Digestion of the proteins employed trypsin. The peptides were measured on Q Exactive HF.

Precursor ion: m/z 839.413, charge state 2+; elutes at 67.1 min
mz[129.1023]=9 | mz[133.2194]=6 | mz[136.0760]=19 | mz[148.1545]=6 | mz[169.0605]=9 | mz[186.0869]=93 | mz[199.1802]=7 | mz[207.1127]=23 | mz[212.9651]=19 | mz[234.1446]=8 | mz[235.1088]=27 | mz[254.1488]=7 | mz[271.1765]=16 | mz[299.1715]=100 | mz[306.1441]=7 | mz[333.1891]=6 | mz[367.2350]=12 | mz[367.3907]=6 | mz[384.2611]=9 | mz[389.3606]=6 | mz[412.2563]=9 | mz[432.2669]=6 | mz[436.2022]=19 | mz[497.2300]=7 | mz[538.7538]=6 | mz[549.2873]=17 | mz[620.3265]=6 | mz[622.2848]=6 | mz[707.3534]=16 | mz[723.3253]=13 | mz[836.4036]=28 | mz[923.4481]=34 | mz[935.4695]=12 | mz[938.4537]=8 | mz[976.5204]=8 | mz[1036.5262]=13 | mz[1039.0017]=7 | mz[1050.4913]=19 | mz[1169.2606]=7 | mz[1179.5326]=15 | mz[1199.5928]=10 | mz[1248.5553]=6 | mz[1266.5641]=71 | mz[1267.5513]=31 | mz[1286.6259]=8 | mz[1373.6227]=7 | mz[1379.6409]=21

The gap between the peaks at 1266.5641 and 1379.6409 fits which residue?
The gap amounts to 113.0768; the matching residue is leucine or isoleucine (L/I) at residue mass 113.0841.

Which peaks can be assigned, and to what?
234.1446 y2 +SK; 436.2022 y4 +SD; 549.2873 y5 +I; 620.3265 y6 +A; 707.3534 y7 +S; 836.4036 y8 +E; 935.4695 y9 +V; 1050.4913 y10 +D; 1179.5326 y11 +E; 1266.5641 y12 +S; 1379.6409 y13 +I; 186.0869 b2 +AN; 299.1715 b3 +L; 412.2563 b4 +I; 129.1023 y1-H2O; 1248.5553 y12-H2O; 169.0605 b2-NH3; 271.1765 a3; 384.2611 a4

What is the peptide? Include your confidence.
ANLISEDVESAISDSK (prob. 99%)
Likely interfering peptide: YAASSYLSLTSSDWK/2 at m/z 839.90, with 235.1088 b2; 306.1441 b3; 333.1891 y2; 622.2848 y5; 723.3253 y6; 923.4481 y8; 1036.5262 y9; 1199.5928 y10; 1286.6259 y11